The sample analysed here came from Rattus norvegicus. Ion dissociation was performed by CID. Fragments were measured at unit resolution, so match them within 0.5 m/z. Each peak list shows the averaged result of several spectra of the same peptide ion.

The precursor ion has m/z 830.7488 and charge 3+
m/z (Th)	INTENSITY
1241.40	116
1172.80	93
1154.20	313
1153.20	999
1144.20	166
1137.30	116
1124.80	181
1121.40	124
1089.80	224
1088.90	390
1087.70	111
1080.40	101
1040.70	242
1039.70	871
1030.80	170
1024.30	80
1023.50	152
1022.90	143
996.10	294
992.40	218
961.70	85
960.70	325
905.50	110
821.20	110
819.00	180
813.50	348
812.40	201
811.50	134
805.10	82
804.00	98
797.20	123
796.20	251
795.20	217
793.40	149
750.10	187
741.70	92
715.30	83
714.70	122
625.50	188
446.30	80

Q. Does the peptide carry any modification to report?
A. No modification to report.

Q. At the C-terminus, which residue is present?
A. Lysine, symbol K.

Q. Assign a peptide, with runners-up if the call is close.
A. GKGAVSAGQQELDKESGTSVDEVAK (prob. 99%)

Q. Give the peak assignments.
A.
y4: 446.30
y9: 905.50
y10 +S: 992.40
y11 +E: 1121.40
y12++ +K: 625.50
y15++ +ELD: 804.00
y18++ +GQQ: 960.70
y19++ +A: 996.10
y20++ +S: 1039.70
y21++ +V: 1088.90
y22++ +A: 1124.80
y23++ +G: 1153.20
b16++: 793.40
b21++: 1022.90
b22++ +E: 1087.70
b23++ +V: 1137.30
b24++ +A: 1172.80
b15++ or y22+++: 750.10

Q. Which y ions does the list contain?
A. y4, y9, y10, y11, y12, y15, y18, y19, y20, y21, y22 and y23.

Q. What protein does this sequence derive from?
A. Methionine aminopeptidase 2 (Metap2, P38062), residues 45 to 69.

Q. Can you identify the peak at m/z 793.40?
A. Ion: b16++. m/z: 793.40. Corresponds to the first 16 residues (GKGAVSAGQQELDKES), charge 2+.

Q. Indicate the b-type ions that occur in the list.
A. b16, b21, b22, b23 and b24.